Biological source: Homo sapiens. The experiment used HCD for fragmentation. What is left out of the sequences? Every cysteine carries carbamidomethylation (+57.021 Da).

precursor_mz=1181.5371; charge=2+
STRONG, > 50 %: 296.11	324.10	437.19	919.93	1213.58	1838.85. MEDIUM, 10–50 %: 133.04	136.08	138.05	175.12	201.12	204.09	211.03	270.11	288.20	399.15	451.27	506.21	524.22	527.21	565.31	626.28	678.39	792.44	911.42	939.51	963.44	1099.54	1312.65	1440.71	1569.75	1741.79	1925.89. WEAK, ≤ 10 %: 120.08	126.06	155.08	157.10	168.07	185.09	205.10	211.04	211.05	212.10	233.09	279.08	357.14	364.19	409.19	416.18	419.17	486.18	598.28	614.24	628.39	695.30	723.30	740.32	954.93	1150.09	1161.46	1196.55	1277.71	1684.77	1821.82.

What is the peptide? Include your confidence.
{"CYLSPGDEQVNCFNINYLR": "high"}

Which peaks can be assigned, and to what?
immonium F 120.08 | a1 133.04 | immonium Y 136.08 | int. PG 155.08 | int. SP-28 157.10 | y1 175.12 | int. SP 185.09 | int. LS 201.12 | int. PGD 270.11 | y2 288.20 | a2 296.11 | b2 324.10 | int. SPGD 357.14 | int. YLS 364.19 | int. PGDE 399.15 | a3 409.19 | b3-18 419.17 | b3 437.19 | y3 451.27 | b4-18 506.21 | b4 524.22 | int. PGDEQ 527.21 | y4 565.31 | int. PGDEQV 626.28 | y5 678.39 | y6 792.44 | y15-17^2 911.42 | y15^2 919.93 | y7 939.51 | y16-17^2 954.93 | y16^2 963.44 | y8 1099.54 | y9-17 1196.55 | y9 1213.58 | y10 1312.65 | y11 1440.71 | y12 1569.75 | y13 1684.77 | y14 1741.79 | y15-17 1821.82 | y15 1838.85 | y16 1925.89

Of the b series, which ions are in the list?
b2, b3 and b4.

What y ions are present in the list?
y1, y2, y3, y4, y5, y6, y7, y8, y9, y10, y11, y12, y13, y14, y15 and y16.

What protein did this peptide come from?
Extracellular matrix protein 1 (ECM1, Q16610), residues 487 to 505.